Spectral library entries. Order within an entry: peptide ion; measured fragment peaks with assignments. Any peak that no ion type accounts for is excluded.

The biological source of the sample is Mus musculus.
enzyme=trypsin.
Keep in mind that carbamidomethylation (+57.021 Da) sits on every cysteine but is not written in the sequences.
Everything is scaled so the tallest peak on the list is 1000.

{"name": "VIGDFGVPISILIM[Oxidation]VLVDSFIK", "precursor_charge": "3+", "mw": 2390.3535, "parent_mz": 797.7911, "mz": [120.081,129.102,130.086,147.113,183.149,185.165,211.143,213.160,219.115,227.175,247.112,260.196,261.126,280.165,298.176,304.165,320.123,350.132,360.194,374.208,377.145,385.207,411.256,473.275,494.297,524.344,589.295,609.323,637.429,660.372,670.354,688.366,708.391,821.475,920.541,921.531,967.515,985.525,1003.583,1067.581,1080.619,1098.623,1116.666,1211.689,1293.743,1429.865,1493.858,1704.002], "y": [264,111,160,272,324,1000,160,431,167,114,116,168,179,332,295,135,120,104,164,128,125,123,123,101,479,284,334,428,134,165,150,767,670,813,673,137,202,149,422,563,123,186,318,121,157,122,113,128], "ion": ["imm. F","y(1)-18","y(1)-17","y(1)","internal PI-28","a(2)","internal PI","b(2)","internal M[Oxidation]V-28","internal IL","internal M[Oxidation]V","y(2)","internal IM[Oxidation]","internal PIS-18","internal PIS","internal FGV","internal GDF","internal DSF","internal IM[Oxidation]V","internal LIM[Oxidation]","internal GDFG","b(4)","internal PISI","internal LIM[Oxidation]V","y(4)","internal PISIL","b(6)","y(5)","internal PISILI","a(7)","b(7)-18","b(7)","y(6)","y(7)","y(8)","y(17)-18^2+","b(10)-18","b(10)","y(9)-64","y(9)","b(11)-18","b(11)","y(10)-64","b(12)","y(11)","y(13)-64","y(13)","y(15)"]}
P(correct): 0.99

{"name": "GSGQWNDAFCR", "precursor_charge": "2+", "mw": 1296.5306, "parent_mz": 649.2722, "mz": [101.071,117.066,120.081,127.050,145.061,158.092,159.091,175.119,184.072,186.087,273.118,312.130,318.123,330.138,335.149,465.194,482.218,488.226,516.217,539.727,553.255,568.737,640.752,668.281,765.292,782.323,968.403,1079.440,1153.484], "y": [96,54,155,42,190,45,249,273,115,244,49,135,60,96,198,33,261,35,54,102,501,39,64,409,77,775,1000,33,37], "ion": ["imm. Q","a(2)","imm. F","b(2)-18","b(2)","y(1)-17","imm. W","y(1)","b(3)-18","internal GQ","internal SGQ","b(4)-18","y(2)-17","b(4)","y(2)","y(3)-17","y(3)","a(5)","b(5)","y(8)-18^2+","y(4)","y(9)-17^2+","precursor-17^2+","y(5)","y(6)-17","y(6)","y(7)","y(8)-17","y(9)"]}
P(correct): 0.99

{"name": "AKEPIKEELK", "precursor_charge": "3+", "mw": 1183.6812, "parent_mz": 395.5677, "mz": [102.056,129.102,130.086,147.113,183.112,200.139,260.196,329.182,420.246,428.758,484.278,500.273,518.282,646.378,856.515], "y": [57,1000,211,324,80,90,111,63,46,87,136,66,78,89,50], "ion": ["imm. E","y(1)-18","y(1)-17","y(1)","b(2)-17","b(2)","y(2)","b(3)","y(7)-17^2+","y(7)^2+","y(8)-18^2+","y(4)-18","y(4)","y(5)","y(7)"]}
P(correct): 0.99